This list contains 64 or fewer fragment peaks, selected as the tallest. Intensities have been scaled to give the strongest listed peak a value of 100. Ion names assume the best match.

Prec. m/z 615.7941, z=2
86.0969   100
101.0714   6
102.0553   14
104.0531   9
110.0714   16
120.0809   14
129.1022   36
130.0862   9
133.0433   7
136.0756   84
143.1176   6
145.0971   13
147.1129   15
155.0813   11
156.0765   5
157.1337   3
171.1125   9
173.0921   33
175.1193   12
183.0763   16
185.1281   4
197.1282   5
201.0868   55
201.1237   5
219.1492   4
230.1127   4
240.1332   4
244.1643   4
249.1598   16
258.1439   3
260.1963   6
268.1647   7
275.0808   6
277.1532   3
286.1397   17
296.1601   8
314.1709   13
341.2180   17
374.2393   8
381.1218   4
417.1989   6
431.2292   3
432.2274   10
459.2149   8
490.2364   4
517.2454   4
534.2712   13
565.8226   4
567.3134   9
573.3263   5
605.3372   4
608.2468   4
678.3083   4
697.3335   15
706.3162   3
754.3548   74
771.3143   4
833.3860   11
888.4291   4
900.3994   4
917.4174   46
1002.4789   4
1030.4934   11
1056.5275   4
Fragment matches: 86.0969 = Imm-L/I, 136.0756 = Imm-Y, 754.3548 = y6, 201.0868 = b2, 917.4174 = y7, 129.1022 = y1-H2O, 173.0921 = a2, 249.1598 = internal-LY-CO, 183.0763 = b2-H2O, 697.3335 = y5, 147.1129 = y1, 102.0553 = a1, 314.1709 = b3, 534.2712 = y4, 1030.4934 = y8, 130.0862 = y1-NH3, 459.2149 = y7++, 296.1601 = b3-H2O, 374.2393 = y3, 133.0433 = Imm-C(cam), 275.0808 = internal-C(cam)N, 260.1963 = y2, 185.1281 = internal-AL, 517.2454 = y4-NH3, 900.3994 = y7-NH3, 381.1218 = internal-GYC(cam), 157.1337 = internal-AL-CO, 277.1532 = internal-LY
Proposed peptide: EALYGYC(cam)NLK (prob. 0.99)
Chemical formula: C55H83N13O17S | Theoretical neutral mass: 1229.5751 Da | Share of listed intensity explained: 71% | Bonds covered: 8 of 9 | Stretches of unproven order: E1-A2

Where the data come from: The material is from Homo sapiens. Sample conditions: run type: fraction series; strain: Hep3B; material: cells; health: hepatocellular carcinoma; method: Q Exactive, data-dependent LC-MS/MS; fraction: fraction 24. Ion dissociation was performed by HCD.